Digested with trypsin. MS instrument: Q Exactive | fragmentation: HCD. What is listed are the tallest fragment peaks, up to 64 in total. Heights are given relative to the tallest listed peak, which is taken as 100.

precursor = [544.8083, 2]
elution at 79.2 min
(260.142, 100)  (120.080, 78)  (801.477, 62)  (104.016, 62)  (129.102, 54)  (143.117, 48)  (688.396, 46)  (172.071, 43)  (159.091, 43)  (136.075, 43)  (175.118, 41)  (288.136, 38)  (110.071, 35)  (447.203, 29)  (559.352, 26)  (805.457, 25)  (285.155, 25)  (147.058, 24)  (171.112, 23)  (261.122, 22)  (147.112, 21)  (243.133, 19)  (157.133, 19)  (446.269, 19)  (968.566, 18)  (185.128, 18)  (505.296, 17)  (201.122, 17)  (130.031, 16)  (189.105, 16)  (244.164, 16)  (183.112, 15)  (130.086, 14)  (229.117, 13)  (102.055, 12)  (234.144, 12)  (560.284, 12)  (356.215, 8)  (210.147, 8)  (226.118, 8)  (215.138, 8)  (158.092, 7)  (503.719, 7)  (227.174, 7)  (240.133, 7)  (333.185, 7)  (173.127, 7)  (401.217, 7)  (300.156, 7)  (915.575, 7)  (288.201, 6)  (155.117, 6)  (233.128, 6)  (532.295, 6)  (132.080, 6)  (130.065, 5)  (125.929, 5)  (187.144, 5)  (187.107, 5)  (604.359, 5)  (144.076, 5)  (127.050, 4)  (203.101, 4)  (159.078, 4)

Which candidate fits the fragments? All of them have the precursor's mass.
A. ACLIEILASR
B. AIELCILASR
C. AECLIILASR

The answer is A, ACLIEILASR.

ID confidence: 95%
Peaks accounted for: 102.055 [imm. E]; 147.058 [a2]; 158.092 [y1-17]; 175.118 [y1]; 260.142 [a3]; 288.136 [b3]; 333.185 [y3]; 356.215 [internal LIE]; 401.217 [b4]; 446.269 [y4]; 559.352 [y5]; 688.396 [y6]; 801.477 [y7]